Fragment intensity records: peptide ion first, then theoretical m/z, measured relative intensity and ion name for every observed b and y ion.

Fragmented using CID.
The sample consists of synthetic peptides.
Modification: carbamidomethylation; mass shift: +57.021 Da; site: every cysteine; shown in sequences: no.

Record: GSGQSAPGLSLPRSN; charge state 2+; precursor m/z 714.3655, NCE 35
202.082 [0.01] [b(3)] | 220.093 [0.01] [y(2)] | 330.141 [0.02] [b(4)] | 376.194 [0.01] [y(3)] | 417.173 [0.02] [b(5)]
422.238 [0.01] [y(8)++] | 473.247 [0.33] [y(4)] | 488.210 [0.12] [b(6)] | 506.283 [0.01] [y(10)++] | 585.263 [0.01] [b(7)]
586.331 [0.11] [y(5)] | 604.823 [0.02] [b(13)++] | 613.828 [0.01] [y(12)++] | 642.284 [0.02] [b(8)] | 642.339 [0.02] [y(13)++]
648.339 [0.04] [b(14)++] | 673.363 [0.19] [y(6)] | 685.855 [0.01] [y(14)++] | 755.368 [0.08] [b(9)] | 786.447 [0.02] [y(7)]
842.400 [0.05] [b(10)] | 843.468 [0.04] [y(8)] | 940.521 [1.00] [y(9)] | 955.484 [0.16] [b(11)] | 1011.558 [0.09] [y(10)]
1052.537 [0.01] [b(12)] | 1098.590 [0.07] [y(11)] | 1208.638 [0.01] [b(13)] | 1226.649 [0.01] [y(12)] | 1283.670 [0.01] [y(13)]
1295.670 [0.01] [b(14)]

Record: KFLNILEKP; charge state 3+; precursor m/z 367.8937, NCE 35
116.071 [0.04] [y(1)] | 187.108 [0.01] [y(3)++] | 195.131 [0.04] [b(3)++] | 243.650 [0.52] [y(4)++] | 252.152 [0.06] [b(4)++]
276.171 [0.02] [b(2)] | 300.192 [0.15] [y(5)++] | 308.694 [0.28] [b(5)++] | 357.213 [0.39] [y(6)++] | 373.208 [0.36] [y(3)]
389.255 [0.03] [b(3)] | 429.758 [0.03] [b(7)++] | 486.292 [1.00] [y(4)] | 487.289 [0.34] [y(8)++] | 493.805 [0.07] [b(8)++]
503.298 [0.55] [b(4)] | 599.376 [0.04] [y(5)] | 616.382 [0.95] [b(5)] | 713.419 [0.01] [y(6)] | 729.466 [0.01] [b(6)]
858.508 [0.01] [b(7)]

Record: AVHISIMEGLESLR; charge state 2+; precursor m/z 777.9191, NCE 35
288.203 [0.01] [y(2)] | 308.172 [0.26] [b(3)] | 375.235 [0.07] [y(3)] | 402.217 [0.01] [y(7)++] | 421.256 [0.17] [b(4)]
441.231 [0.01] [b(8)++] | 504.278 [0.09] [y(4)] | 508.288 [0.09] [b(5)] | 524.279 [0.01] [y(9)++] | 526.284 [0.01] [b(10)++]
590.805 [0.01] [b(11)++] | 617.362 [0.05] [y(5)] | 621.372 [0.10] [b(6)] | 624.337 [0.01] [y(11)++] | 634.321 [0.01] [b(12)++]
674.383 [0.29] [y(6)] | 692.866 [0.81] [y(12)++] | 742.401 [0.03] [y(13)++] | 752.412 [0.12] [b(7)] | 803.426 [0.22] [y(7)]
881.455 [0.17] [b(8)] | 934.466 [0.51] [y(8)] | 938.476 [0.05] [b(9)] | 1047.550 [0.25] [y(9)] | 1051.560 [0.08] [b(10)]
1134.582 [1.00] [y(10)] | 1180.603 [0.09] [b(11)] | 1247.666 [0.33] [y(11)] | 1267.635 [0.02] [b(12)] | 1380.719 [0.02] [b(13)]
1384.725 [0.02] [y(12)]

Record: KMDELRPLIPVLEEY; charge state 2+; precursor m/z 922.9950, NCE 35
260.143 [0.01] [b(2)] | 311.124 [0.01] [y(2)] | 375.170 [0.02] [b(3)] | 440.166 [0.02] [y(3)] | 492.271 [0.01] [b(8)++]
504.212 [0.01] [b(4)] | 548.813 [0.02] [b(9)++] | 553.250 [0.03] [y(4)] | 597.339 [0.02] [b(10)++] | 617.296 [0.01] [b(5)]
646.873 [0.11] [b(11)++] | 652.319 [0.01] [y(5)] | 671.392 [0.01] [y(11)++] | 703.415 [0.11] [b(12)++] | 749.372 [0.47] [y(6)]
767.937 [0.33] [b(13)++] | 773.397 [0.14] [b(6)] | 793.427 [0.01] [y(13)++] | 832.458 [0.60] [b(14)++] | 862.456 [0.05] [y(7)]
870.450 [0.01] [b(7)] | 975.540 [0.01] [y(8)] | 983.534 [0.06] [b(8)] | 1072.593 [0.07] [y(9)] | 1096.618 [1.00] [b(9)]
1193.671 [0.02] [b(10)] | 1228.694 [0.05] [y(10)] | 1292.740 [0.17] [b(11)] | 1341.778 [0.04] [y(11)] | 1405.824 [0.09] [b(12)]
1470.820 [0.05] [y(12)] | 1534.866 [0.03] [b(13)] | 1585.847 [0.03] [y(13)] | 1663.909 [0.01] [b(14)] | 1716.888 [0.03] [y(14)]

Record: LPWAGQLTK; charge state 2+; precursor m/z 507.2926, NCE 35
147.113 [0.01] [y(1)] | 211.144 [0.06] [b(2)] | 248.160 [0.02] [y(2)] | 309.184 [0.01] [y(6)++] | 361.245 [0.01] [y(3)]
397.223 [0.05] [b(3)] | 402.224 [0.15] [y(7)++] | 450.751 [1.00] [y(8)++] | 468.261 [0.05] [b(4)] | 489.303 [0.02] [y(4)]
525.282 [0.01] [b(5)] | 546.325 [0.17] [y(5)] | 617.362 [0.17] [y(6)] | 653.341 [0.01] [b(6)] | 766.425 [0.02] [b(7)]
803.441 [0.36] [y(7)] | 867.472 [0.02] [b(8)] | 900.494 [0.04] [y(8)]

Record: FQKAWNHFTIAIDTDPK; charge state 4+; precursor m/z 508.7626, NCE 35
147.113 [0.01] [y(1)] | 159.094 [0.01] [immonium W] | 230.624 [0.01] [y(4)++] | 238.137 [0.01] [b(4)++] | 244.166 [0.17] [y(2)]
276.134 [0.01] [b(2)] | 288.137 [0.03] [y(5)++] | 331.176 [0.01] [b(5)++] | 344.679 [0.11] [y(6)++] | 359.193 [0.02] [y(3)]
380.198 [0.06] [y(7)++] | 387.526 [0.04] [b(9)+++] | 388.198 [0.02] [b(6)++] | 404.229 [0.01] [b(3)] | 425.221 [0.05] [b(10)+++]
436.740 [0.03] [y(8)++] | 448.900 [0.23] [b(11)+++] | 456.727 [0.05] [b(7)++] | 460.240 [0.10] [y(4)] | 475.266 [0.15] [b(4)]
486.594 [0.19] [b(12)+++] | 487.264 [0.23] [y(9)++] | 519.928 [0.01] [y(13)+++] | 524.937 [0.09] [b(13)+++] | 530.262 [0.04] [b(8)++]
543.607 [0.04] [y(14)+++] | 558.619 [0.05] [b(14)+++] | 575.267 [0.39] [y(5)] | 580.785 [0.04] [b(9)++] | 586.305 [0.02] [y(15)+++]
596.962 [0.11] [b(15)+++] | 629.313 [0.04] [b(16)+++] | 629.327 [0.04] [y(11)++] | 637.327 [0.26] [b(10)++] | 661.346 [0.03] [b(5)]
672.846 [1.00] [b(11)++] | 686.349 [0.02] [y(12)++] | 688.351 [0.10] [y(6)] | 729.388 [0.20] [b(12)++] | 759.388 [0.04] [y(7)]
775.389 [0.01] [b(6)] | 779.388 [0.01] [y(13)++] | 786.902 [0.04] [b(13)++] | 814.907 [0.01] [y(14)++] | 837.425 [0.01] [b(14)++]
872.472 [0.01] [y(8)] | 894.939 [0.01] [b(15)++] | 912.448 [0.01] [b(7)] | 942.984 [0.01] [y(16)++]

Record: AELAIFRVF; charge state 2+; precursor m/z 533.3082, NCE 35
166.086 [0.10] [y(1)] | 201.087 [0.16] [b(2)] | 265.155 [0.16] [y(2)] | 314.171 [0.25] [b(3)] | 341.208 [0.01] [y(5)++]
385.208 [0.40] [b(4)] | 401.235 [0.12] [b(7)++] | 421.256 [0.20] [y(3)] | 433.268 [0.26] [y(7)++] | 450.769 [0.20] [b(8)++]
498.292 [0.58] [b(5)] | 568.324 [1.00] [y(4)] | 645.361 [0.12] [b(6)] | 681.408 [0.60] [y(5)] | 752.445 [0.37] [y(6)]
801.462 [0.31] [b(7)] | 865.529 [0.25] [y(7)] | 900.530 [0.44] [b(8)] | 994.572 [0.01] [y(8)]

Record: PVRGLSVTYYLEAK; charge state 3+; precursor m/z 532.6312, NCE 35
174.100 [0.01] [y(3)++] | 177.118 [0.01] [b(3)++] | 197.128 [0.01] [b(2)] | 205.629 [0.01] [b(4)++] | 218.150 [0.17] [y(2)]
230.642 [0.01] [y(4)++] | 262.171 [0.04] [b(5)++] | 305.687 [0.07] [b(6)++] | 312.174 [0.05] [y(5)++] | 347.193 [0.11] [y(3)]
353.230 [0.03] [b(3)] | 355.221 [0.27] [b(7)++] | 393.705 [0.29] [y(6)++] | 405.745 [0.36] [b(8)++] | 410.251 [0.01] [b(4)]
444.229 [0.55] [y(7)++] | 460.277 [0.34] [y(4)] | 487.277 [0.17] [b(9)++] | 493.763 [0.03] [y(8)++] | 523.335 [0.10] [b(5)]
537.279 [0.01] [y(9)++] | 568.809 [0.15] [b(10)++] | 610.367 [0.21] [b(6)] | 622.332 [0.01] [y(11)++] | 623.340 [1.00] [y(5)]
625.351 [0.16] [b(11)++] | 689.872 [0.31] [b(12)++] | 700.383 [0.03] [y(12)++] | 709.436 [0.64] [b(7)] | 725.390 [0.07] [b(13)++]
749.917 [0.03] [y(13)++] | 786.403 [0.73] [y(6)] | 810.483 [0.24] [b(8)] | 887.451 [0.47] [y(7)] | 973.547 [0.07] [b(9)]
986.519 [0.02] [y(8)] | 1073.551 [0.01] [y(9)] | 1136.610 [0.01] [b(10)] | 1186.635 [0.01] [y(10)] | 1243.657 [0.01] [y(11)]
1249.694 [0.01] [b(11)]

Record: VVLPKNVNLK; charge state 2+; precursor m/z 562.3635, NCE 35
199.144 [0.19] [b(2)] | 260.197 [0.02] [y(2)] | 269.192 [0.01] [b(5)++] | 294.179 [0.01] [y(5)++] | 312.228 [0.06] [b(3)]
326.213 [0.01] [b(6)++] | 358.227 [0.07] [y(6)++] | 374.240 [0.02] [y(3)] | 406.753 [0.48] [y(7)++] | 409.281 [0.01] [b(4)]
432.769 [0.01] [b(8)++] | 463.295 [1.00] [y(8)++] | 473.308 [0.01] [y(4)] | 489.311 [0.01] [b(9)++] | 512.829 [0.09] [y(9)++]
537.376 [0.01] [b(5)] | 587.351 [0.07] [y(5)] | 651.419 [0.01] [b(6)] | 715.446 [0.05] [y(6)] | 750.487 [0.01] [b(7)]
812.499 [0.78] [y(7)] | 864.530 [0.02] [b(8)] | 925.583 [0.15] [y(8)] | 977.614 [0.03] [b(9)] | 1024.651 [0.01] [y(9)]